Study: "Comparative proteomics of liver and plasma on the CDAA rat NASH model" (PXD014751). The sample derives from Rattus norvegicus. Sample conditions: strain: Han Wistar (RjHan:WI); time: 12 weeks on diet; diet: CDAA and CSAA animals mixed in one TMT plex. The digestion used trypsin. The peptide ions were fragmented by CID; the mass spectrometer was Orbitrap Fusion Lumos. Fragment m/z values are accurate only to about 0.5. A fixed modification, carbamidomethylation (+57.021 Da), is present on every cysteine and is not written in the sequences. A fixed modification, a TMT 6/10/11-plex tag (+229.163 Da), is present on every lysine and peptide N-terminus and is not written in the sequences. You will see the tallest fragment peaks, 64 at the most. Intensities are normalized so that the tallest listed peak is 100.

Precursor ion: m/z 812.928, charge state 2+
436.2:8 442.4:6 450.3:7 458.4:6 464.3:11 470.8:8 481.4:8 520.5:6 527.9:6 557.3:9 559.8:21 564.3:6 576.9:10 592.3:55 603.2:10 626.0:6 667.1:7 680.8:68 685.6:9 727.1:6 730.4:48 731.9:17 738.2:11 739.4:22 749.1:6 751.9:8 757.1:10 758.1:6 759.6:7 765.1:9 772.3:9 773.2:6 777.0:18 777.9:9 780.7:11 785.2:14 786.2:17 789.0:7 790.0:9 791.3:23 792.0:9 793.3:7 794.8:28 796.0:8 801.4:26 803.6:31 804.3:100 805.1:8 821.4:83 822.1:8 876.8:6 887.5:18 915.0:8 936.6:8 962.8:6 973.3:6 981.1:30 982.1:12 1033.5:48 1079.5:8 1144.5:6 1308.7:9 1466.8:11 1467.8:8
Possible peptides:
* SFQPDTGRIEVF (99%)
PTMs: only the fixed ones
Elemental formula: C71[13C]4H114N17[15N]O22
Intensity explained: 41%
Bond coverage: 8 of 11
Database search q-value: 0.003
Source protein: Pyruvate carboxylase, mitochondrial (Pc, P52873)
Protein positions: 386-397
Taxon: Rattus norvegicus
Observed mass: 1623.841 Da
What each peak is:
821.4,y7
936.6,y8
1033.5,y9
1308.7,y11
464.3,b2
592.3,b3
559.8,b8^2
680.8,b10^2
730.4,b11^2
1144.5,y10-NH3
887.5,b6-H2O
436.2,a2
564.3,a3
803.6,parent-H2O^2